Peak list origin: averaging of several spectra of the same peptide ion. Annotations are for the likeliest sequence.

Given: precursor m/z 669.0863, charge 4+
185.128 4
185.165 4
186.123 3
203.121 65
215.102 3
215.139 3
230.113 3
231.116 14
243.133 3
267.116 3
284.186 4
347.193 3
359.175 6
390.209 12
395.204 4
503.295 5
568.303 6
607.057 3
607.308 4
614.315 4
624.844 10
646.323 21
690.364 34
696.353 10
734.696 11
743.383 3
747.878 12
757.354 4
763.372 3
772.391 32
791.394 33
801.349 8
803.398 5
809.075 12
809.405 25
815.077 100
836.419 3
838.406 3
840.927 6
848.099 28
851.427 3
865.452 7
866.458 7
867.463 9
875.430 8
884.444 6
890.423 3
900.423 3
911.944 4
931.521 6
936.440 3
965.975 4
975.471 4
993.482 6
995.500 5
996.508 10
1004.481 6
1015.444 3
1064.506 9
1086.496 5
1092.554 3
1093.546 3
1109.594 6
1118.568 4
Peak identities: {"y4": 390.209, "y5 +L": 503.295, "y9": 865.452, "y11²⁺ +NR": 568.303, "y12²⁺ +I": 624.844, "y13²⁺ +M": 690.364, "y14²⁺ +D": 747.878, "y15²⁺ +S": 791.394, "y16²⁺ +V": 840.927, "y17²⁺ +S": 884.444, "y18²⁺ +Y": 965.975, "y19³⁺ +R": 696.353, "y20³⁺ +D": 734.696, "y21³⁺ +L": 772.391, "y22³⁺ +Q": 815.077, "y23³⁺ +V": 848.099, "b2 +MV": 231.116, "b3 +Q": 359.175, "b6 +LDR": 743.383, "b8 +YS": 993.482, "b9 +V": 1092.554, "y11-NH3": 1118.568, "y17-H2O²⁺": 875.430, "b8-H2O": 975.471, "a2": 203.121, "b9+i": 1093.546}
Candidate: MVQLDRYSVSDMINRGGTFLGSAR (0.99)
Modified residues: none; Calculated mass: 2672.3163 Da; Share of listed intensity explained: 67%; Bonds covered: 16 of 23; Source protein: ATP-dependent 6-phosphofructokinase isozyme 1 (pfkA, P0A796); Protein positions: 50-73; Organism: Escherichia coli

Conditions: The sample material stems from Escherichia coli. For these spectra the fragmentation method was HCD.